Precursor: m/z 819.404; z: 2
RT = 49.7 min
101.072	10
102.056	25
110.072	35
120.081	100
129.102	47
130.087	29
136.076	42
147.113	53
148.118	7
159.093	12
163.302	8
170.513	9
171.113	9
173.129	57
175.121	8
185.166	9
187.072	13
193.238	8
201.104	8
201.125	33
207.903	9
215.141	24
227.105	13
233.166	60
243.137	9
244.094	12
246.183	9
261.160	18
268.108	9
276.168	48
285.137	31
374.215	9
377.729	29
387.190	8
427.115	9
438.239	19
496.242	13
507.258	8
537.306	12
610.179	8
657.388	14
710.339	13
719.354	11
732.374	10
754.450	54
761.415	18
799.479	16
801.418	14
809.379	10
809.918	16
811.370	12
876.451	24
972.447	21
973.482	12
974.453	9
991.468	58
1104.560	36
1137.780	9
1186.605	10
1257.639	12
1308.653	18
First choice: SIEGFLN(+0.98)DLEKDTR
Probability correct: 99%
Elemental formula: C70H112N18O27
Share of listed intensity explained: 37%
Backbone bonds with an ion: 9 of 13
Observed mass: 1636.793 Da
Residues whose order the peaks leave open: S1-I2, L9-D12
Fragment annotation: 120.081 [imm F], 991.468 [y8], 173.129 [a2], 276.168 [y2], 1104.560 [y9], 201.125 [b2], 102.056 [imm E], 876.451 [y7], 761.415 [y6], 1308.653 [y11], 496.242 [y8^2+], 710.339 [y12-H2O^2+], 719.354 [y12^2+], 974.453 [y8-NH3], 175.121 [y1], 387.190 [b4]

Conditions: Sampled organism(s): Saccharomyces cerevisiae. The sample: material: mitochondria; genotype: wild type; method: Orbitrap Exploris 480, DDA positive mode. Proteins were digested with trypsin. Fragmentation by HCD.